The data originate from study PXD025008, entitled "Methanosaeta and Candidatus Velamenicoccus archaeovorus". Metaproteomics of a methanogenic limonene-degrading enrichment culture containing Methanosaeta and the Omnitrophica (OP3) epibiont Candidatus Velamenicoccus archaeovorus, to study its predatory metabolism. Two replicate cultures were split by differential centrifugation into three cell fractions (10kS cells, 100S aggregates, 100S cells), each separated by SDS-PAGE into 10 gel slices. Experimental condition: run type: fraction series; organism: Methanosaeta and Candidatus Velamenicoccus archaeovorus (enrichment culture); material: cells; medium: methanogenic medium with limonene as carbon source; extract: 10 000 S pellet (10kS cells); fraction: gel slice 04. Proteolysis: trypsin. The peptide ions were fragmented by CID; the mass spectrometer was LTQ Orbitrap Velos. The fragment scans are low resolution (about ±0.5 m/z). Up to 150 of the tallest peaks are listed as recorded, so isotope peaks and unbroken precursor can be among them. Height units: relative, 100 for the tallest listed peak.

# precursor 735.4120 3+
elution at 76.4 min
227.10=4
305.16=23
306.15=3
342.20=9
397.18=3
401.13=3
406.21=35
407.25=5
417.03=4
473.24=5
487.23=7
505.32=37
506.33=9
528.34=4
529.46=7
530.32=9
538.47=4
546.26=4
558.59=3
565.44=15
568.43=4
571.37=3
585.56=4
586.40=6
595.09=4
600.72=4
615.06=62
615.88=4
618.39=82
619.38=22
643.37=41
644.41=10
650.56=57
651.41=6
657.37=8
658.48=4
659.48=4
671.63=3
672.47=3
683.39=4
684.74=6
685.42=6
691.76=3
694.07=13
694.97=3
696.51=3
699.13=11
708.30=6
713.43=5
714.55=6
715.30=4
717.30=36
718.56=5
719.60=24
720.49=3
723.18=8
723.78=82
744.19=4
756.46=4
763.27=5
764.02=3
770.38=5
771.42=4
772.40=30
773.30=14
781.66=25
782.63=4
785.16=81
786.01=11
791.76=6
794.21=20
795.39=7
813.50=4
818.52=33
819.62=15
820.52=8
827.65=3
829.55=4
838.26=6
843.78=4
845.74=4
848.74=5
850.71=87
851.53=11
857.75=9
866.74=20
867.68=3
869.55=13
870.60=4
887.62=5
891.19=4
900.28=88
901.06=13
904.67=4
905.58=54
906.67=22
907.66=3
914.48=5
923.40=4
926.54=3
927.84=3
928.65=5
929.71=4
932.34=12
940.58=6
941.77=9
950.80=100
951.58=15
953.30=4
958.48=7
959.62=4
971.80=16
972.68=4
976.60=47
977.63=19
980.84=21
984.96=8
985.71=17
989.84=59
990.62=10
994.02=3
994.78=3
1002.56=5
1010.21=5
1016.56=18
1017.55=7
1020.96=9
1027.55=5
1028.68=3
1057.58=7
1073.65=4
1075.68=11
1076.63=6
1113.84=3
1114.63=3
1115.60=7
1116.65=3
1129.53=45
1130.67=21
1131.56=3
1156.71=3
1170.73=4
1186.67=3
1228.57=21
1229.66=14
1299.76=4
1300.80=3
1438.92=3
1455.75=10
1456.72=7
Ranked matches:
1. LIDMGIEPFLVASSLIVTSAK [99%]
PTMs: none
Molecular formula: C101H170N22O30S
Theoretical neutral mass: 2203.2174 Da
Precursor error: -1.5 ppm
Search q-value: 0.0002
Measured neutral mass: 2203.214 Da
Peak labels:
b18++	950.80
b17++	900.28
b16++	850.71
y6	618.39
b15-H2O++	785.16
b11++	615.06
y19++	989.84
b12++	650.56
y9	905.58
y10	976.60
b10	1129.53
b6	643.37
y5	505.32
y14++	717.30
y4	406.21
y8	818.52
b7	772.40
y15++	781.66
y3	305.16
y6 13C	619.38
y9 13C	906.67
b11	1228.57
b10 13C	1130.67
y17++	866.74
b15++	794.21
y10 13C	977.63
b9	1016.56
y8 13C	819.62
b10++	565.44
b7 13C	773.30
b11 13C	1229.66
b13++	694.07
b8	869.55
y18++	932.34
y11	1075.68
b6 13C	644.41
b14-H2O	1455.75
b5	530.32
y17-H2O++	857.75
y5 13C	506.33
b3	342.20
b18-H2O++	941.77
b9 13C	1017.55
b14-H2O 13C	1456.72
y11 13C	1076.63
y7-H2O	713.43
y4 13C	407.25
b4	473.24
y11++	538.47
b12	1299.76
b2	227.10
b8 13C	870.60
b12 13C	1300.80